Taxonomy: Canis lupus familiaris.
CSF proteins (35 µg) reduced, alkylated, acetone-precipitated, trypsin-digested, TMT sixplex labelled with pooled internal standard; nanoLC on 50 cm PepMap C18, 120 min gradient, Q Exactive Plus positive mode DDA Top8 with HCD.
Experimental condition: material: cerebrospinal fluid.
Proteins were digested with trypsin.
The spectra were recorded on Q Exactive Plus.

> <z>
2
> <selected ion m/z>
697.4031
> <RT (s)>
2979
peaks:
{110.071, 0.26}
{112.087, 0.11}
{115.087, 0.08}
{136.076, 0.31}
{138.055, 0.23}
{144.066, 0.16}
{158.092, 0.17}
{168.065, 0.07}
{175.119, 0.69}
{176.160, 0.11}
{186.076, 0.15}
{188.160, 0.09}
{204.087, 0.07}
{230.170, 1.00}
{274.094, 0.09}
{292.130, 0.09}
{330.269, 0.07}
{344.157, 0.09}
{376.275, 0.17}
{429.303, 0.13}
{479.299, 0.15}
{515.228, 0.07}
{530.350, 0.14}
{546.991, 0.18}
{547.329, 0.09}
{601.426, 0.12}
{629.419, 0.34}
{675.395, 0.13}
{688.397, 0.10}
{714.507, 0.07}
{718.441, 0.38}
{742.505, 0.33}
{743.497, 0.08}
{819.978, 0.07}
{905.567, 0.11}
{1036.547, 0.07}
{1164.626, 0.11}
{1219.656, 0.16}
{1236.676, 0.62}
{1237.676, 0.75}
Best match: K[TMT6plex]ATVLYQGER
Conf.: leaning
Other candidates: [TMT6plex]-KATVLYQGER (doubtful)
The fragments leave the site open.
Peak labels, assuming the first: 230.170 whole tag | 175.119 y1 | 629.419 b4 | 742.505 b5 | 136.076 immonium Y | 158.092 y1-NH3 | 530.350 b3 | 429.303 b2 | 601.426 a4 | 905.567 b6 | 112.087 immonium R-NH3 | 688.397 precursor-H2O++ | 344.157 y3-NH3 | 330.269 a1 | 1036.547 y9 | 714.507 a5